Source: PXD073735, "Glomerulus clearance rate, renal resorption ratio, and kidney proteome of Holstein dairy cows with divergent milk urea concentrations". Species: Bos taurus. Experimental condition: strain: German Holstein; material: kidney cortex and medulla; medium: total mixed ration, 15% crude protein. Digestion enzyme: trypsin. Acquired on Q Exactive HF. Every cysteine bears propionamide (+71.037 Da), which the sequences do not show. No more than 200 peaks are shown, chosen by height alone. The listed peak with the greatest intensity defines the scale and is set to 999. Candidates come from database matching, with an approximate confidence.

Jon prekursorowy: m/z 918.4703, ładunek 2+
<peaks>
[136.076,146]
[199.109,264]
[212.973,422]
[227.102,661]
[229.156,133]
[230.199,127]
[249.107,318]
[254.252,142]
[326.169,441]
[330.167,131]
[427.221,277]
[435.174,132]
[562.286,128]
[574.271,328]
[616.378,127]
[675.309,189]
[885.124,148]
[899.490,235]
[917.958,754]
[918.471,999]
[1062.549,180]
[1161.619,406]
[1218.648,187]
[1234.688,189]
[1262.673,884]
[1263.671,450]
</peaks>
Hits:
* RGQETLTLYVTPEVTE, probability 90%
Chemical formula: C80H130N20O29
Theoretical neutral mass: 1834.9313 Da
Explained intensity: 67%
Cleavages seen: 5 of 15
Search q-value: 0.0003
Protein match: Serine protease HTRA2, mitochondrial (HTRA2, A0JNK3)
Protein positions: 443-458
Species: Bos taurus
Measured neutral mass: 1834.926 Da
Explained peaks: 136.076 immonium Y, 199.109 internal TP, 227.102 internal PE, 249.107 y2+, 326.169 internal PEV, 330.167 y3-H2O+, 574.271 y5+, 675.309 y6+, 899.490 b8+, 918.471 prec++, 1062.549 b9+, 1161.619 b10+, 1262.673 b11+, 1263.671 b11+ 13C